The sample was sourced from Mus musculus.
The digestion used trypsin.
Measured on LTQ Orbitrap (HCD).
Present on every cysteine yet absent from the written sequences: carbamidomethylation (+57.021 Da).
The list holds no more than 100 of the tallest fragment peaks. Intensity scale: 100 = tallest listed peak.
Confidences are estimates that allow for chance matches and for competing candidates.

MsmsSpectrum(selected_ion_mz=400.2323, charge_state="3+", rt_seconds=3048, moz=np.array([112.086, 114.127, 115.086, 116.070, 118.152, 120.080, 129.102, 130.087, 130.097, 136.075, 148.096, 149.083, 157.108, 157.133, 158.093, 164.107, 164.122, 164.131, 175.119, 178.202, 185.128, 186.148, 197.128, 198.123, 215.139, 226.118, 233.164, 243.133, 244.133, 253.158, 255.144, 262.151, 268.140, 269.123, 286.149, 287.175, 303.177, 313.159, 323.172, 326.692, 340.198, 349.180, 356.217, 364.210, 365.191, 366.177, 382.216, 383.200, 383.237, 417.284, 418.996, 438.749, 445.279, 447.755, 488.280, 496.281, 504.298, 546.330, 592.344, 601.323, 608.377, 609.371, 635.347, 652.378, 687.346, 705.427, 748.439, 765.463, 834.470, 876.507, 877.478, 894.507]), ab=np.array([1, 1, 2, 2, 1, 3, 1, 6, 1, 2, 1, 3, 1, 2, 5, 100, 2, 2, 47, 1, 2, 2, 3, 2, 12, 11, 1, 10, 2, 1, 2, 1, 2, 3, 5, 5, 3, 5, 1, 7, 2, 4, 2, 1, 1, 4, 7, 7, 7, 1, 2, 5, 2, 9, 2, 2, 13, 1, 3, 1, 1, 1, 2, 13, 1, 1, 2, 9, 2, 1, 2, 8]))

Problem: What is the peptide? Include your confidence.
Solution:
#1 [Dimethyl]-YIEIFK[Dimethyl]SSR: 0.90

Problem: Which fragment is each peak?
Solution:
mz,ion
112.09,Imm-R-NH3
120.08,Imm-F
136.08,Imm-Y
157.11,y1-H2O
158.09,y1-NH3
164.11,a1
175.12,y1
215.14,IE-CO internal
243.13,IE internal
253.16,y4^2
262.15,y2
287.18,b2-H2O
326.69,y5^2
349.18,y3
356.22,IEI internal
383.24,y6^2
417.28,IFK[Dimethyl] internal
438.75,y7-H2O^2
447.76,y7^2
488.28,y4-NH3
504.30,y8^2
546.33,EIFK[Dimethyl] internal
635.35,y5-NH3
652.38,y5
748.44,y6-NH3
765.46,y6
877.48,y7-NH3
894.51,y7

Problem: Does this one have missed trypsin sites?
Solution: None were missed.

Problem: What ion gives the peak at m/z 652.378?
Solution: Ion: y5. m/z: 652.378. Corresponds to the last 5 residues (FKSSR), charge 1+.